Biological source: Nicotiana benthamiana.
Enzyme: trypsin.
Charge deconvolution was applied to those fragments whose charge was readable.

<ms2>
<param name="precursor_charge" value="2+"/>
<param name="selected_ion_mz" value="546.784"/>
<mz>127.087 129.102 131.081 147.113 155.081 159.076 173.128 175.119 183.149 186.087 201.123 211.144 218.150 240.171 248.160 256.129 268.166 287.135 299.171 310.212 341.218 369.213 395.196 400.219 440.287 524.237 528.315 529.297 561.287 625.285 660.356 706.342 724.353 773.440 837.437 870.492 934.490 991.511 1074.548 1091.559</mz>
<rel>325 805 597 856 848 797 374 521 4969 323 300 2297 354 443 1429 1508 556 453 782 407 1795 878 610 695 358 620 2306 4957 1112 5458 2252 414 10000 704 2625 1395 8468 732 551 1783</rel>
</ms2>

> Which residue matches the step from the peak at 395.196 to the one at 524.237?
For a gap of 129.041, the match is glutamine (Q) with deamidation, with residue mass 129.043.

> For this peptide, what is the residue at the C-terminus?
K, that is, lysine.

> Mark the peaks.
int(GP-CO) (127.087), y1-H2O (129.102), a2 (131.081), y1 (147.113), int(GP) (155.081), b2 (159.076), int(VT-CO) (173.128), int(PI-CO) (183.149), int(VT) (201.123), int(PI) (211.144), y2 (248.160), b3 (256.129), int(GPI) (268.166), int(PIV) (310.212), a4 (341.218), b4 (369.213), y3 (395.196), y4 (524.237), y5-CH4SO (561.287), y5 (625.285), y6-CH4SO (660.356), y6-H2O (706.342), y6 (724.353), y7-CH4SO (773.440), y7 (837.437), y8-CH4SO (870.492), y8 (934.490), y9 (991.511)

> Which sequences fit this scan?
TGPIVTQ(deam)M(ox)TK - confident, 99%